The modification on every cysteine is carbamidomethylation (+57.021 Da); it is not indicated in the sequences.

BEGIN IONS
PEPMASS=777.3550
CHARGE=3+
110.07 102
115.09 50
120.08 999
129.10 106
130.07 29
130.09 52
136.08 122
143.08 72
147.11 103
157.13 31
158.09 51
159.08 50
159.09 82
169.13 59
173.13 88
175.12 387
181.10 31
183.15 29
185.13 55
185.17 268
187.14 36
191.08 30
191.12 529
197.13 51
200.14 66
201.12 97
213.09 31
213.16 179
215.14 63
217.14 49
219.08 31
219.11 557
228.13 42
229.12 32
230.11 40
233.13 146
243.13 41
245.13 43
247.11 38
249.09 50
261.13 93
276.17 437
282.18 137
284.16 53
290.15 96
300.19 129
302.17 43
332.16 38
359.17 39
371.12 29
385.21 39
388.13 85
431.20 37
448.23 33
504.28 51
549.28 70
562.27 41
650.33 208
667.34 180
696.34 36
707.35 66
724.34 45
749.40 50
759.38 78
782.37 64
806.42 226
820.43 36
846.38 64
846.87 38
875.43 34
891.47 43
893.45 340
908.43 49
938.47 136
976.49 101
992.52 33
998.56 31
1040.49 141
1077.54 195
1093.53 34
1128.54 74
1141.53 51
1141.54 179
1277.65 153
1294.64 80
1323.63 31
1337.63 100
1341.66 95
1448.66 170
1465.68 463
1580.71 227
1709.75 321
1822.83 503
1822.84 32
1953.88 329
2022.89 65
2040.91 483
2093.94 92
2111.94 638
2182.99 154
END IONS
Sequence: FAASMLEDQHFDRDYVETR [0.99]
Mods: none
Error: -0.1 ppm
Matched intensity: 63%
Backbone bonds with an ion: 15 of 18
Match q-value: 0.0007
Neutral mass: 2329.043 Da
Fragment annotation:
110.07,imm. H
115.09,internal AA-CO
120.08,imm. F
136.08,imm. Y
143.08,internal AA
158.09,y1-NH3
159.08,internal AS
175.12,y1
191.08,internal SM-CO
191.12,a2
201.12,internal VE-CO
215.14,internal LE-CO
217.14,internal ML-CO
219.08,internal SM
219.11,b2
229.12,internal VE
230.11,internal AAS
243.13,internal LE
245.13,internal ML
276.17,y2
290.15,b3
359.17,b4-H2O
504.28,y4
667.34,y5
724.34,y11-H2O++
782.37,y6
846.38,y13-H2O++
846.87,y13-NH3++
938.47,y7
1337.63,y10
1448.66,y11-NH3
1465.68,y11
1580.71,y12
1709.75,y13
1822.83,y14
1953.88,y15
2022.89,y16-H2O
2040.91,y16
2093.94,y17-H2O
2111.94,y17
2182.99,y18

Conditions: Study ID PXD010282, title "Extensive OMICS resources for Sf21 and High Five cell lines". Species in the dataset: Spodoptera frugiperda and Trichoplusia ni. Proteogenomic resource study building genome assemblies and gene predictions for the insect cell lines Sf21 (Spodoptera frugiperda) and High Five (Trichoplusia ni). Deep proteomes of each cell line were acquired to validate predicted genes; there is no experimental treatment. Experimental condition: strain: Sf21; material: cells; extract: tryptic peptides, high pH reversed-phase prefractionated; method: MaxQuant Andromeda peak list, HCD FTMS. Protease: trypsin. Charge deconvolution was applied to those fragments whose charge was readable.